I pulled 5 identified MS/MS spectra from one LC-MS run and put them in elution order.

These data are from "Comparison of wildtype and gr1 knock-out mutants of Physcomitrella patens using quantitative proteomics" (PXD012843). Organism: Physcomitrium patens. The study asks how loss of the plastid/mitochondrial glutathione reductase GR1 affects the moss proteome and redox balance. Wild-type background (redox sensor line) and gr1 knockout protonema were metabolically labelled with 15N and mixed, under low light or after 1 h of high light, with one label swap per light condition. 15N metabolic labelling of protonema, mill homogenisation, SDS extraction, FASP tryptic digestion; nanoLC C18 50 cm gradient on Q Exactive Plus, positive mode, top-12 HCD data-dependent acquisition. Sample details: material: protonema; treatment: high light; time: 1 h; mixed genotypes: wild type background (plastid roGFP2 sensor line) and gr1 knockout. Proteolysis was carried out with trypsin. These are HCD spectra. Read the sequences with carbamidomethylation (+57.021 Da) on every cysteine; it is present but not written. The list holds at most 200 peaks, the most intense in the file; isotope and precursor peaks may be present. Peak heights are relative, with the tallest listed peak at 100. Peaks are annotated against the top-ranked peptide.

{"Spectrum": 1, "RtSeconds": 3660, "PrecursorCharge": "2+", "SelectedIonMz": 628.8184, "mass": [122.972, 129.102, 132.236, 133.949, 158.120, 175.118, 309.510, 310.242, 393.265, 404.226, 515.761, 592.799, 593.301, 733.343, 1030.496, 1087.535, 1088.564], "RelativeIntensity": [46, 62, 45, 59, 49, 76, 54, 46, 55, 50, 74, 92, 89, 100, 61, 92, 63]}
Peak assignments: {"175.118": "y1", "404.226": "y3", "733.343": "y6", "1030.496": "y9", "515.761": "y9^2", "1087.535": "y10", "592.799": "y11^2", "593.301": "y11^2 M+1"}
Suggested sequence: APGPTVEEATQR as its M+1 isotope
Reliability: 0.99
PTMs: none
Molecular formula: C52H86N16O20

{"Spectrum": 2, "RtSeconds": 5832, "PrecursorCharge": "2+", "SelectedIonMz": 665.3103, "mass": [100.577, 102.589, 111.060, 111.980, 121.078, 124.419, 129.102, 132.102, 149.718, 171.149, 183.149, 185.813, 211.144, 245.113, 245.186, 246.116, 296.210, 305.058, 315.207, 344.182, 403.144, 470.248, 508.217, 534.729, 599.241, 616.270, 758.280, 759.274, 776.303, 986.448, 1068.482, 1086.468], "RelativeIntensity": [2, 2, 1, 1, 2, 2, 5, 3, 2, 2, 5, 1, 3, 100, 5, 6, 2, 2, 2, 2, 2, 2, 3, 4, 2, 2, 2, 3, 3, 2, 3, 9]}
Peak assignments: {"245.113": "y2", "344.182": "y3", "616.270": "b7", "776.303": "b8", "986.448": "b10", "599.241": "b7-17", "758.280": "b8-18", "759.274": "b8-17", "1068.482": "b11-17", "183.149": "PI-28 internal", "211.144": "PI internal", "403.144": "NQC internal", "246.116": "y2 M+1"}
Suggested sequence: GSGTANQCPIVPE
Reliability: 0.85
PTMs: only the fixed ones
Molecular formula: C54H88N16O21S
Termini: one end was not made by the enzyme

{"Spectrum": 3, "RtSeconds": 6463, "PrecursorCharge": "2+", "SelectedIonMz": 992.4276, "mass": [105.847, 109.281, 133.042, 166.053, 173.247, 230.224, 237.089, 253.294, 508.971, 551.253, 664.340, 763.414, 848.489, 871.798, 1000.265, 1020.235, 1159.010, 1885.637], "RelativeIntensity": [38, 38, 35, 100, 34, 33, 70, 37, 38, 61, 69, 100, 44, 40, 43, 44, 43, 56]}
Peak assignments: {"166.053": "y1", "237.089": "y2", "551.253": "b5", "664.340": "b6", "763.414": "b7", "133.042": "imm C(cam)"}
Suggested sequence: AHDVQIVTESEYTNCAM(ox)
Reliability: 0.90
PTMs: oxidation on M17
Molecular formula: C81H126N22O32S2
Termini: one end was not made by the enzyme

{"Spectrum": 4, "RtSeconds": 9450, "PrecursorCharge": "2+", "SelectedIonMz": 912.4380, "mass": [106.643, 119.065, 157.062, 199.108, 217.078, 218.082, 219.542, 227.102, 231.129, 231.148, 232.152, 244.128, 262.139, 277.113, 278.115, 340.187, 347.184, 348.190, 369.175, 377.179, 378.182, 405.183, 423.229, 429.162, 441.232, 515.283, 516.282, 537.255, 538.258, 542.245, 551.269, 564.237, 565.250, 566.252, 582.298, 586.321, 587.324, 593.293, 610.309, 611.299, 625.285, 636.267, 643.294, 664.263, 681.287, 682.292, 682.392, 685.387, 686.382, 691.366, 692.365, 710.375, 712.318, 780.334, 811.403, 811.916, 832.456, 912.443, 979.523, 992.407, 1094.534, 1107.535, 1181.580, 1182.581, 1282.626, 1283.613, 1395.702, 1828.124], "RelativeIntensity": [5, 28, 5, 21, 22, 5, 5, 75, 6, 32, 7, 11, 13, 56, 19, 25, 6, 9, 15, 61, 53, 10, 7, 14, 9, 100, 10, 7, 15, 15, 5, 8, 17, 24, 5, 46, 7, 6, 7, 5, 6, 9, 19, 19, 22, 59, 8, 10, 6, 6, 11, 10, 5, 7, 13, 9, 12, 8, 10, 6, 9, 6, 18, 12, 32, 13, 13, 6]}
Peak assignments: {"262.139": "y2", "515.283": "y5", "586.321": "y6", "685.387": "y7", "832.456": "y8", "979.523": "y9", "1181.580": "y11", "1282.626": "y12", "1395.702": "y13", "811.403": "y15^2", "429.162": "b4", "542.245": "b5", "643.294": "b6", "992.407": "b9", "244.128": "y2-18", "582.298": "y11-18^2", "625.285": "b6-18", "712.318": "b7-18", "912.443": "p^2", "340.187": "PEL internal", "369.175": "PGVD internal", "441.232": "PELT internal", "516.282": "y5 M+1", "587.324": "y6 M+1", "1182.581": "y11 M+1"}
Suggested sequence: SDPELTSDFFVAPGVDK
Reliability: 0.99
PTMs: none
Molecular formula: C82H122N18O29
Termini: one end was not made by the enzyme

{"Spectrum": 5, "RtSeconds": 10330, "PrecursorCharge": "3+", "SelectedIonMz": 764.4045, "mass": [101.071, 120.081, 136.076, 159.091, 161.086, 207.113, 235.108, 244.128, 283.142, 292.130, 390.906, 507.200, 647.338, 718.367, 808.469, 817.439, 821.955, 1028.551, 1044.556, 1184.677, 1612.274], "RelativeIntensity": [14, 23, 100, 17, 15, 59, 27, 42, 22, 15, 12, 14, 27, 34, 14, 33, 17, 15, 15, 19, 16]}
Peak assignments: {"647.338": "y6", "718.367": "y7", "817.439": "y8", "821.955": "y15^2", "1028.551": "y19^2", "235.108": "b2", "292.130": "b3", "207.113": "a2", "244.128": "DK internal", "101.071": "imm Q", "136.076": "imm Y"}
Suggested sequence: AYGEQVLDKLDQLVASDANLK as its M+1 isotope
Reliability: 0.90
PTMs: none
Molecular formula: C100H164N26O35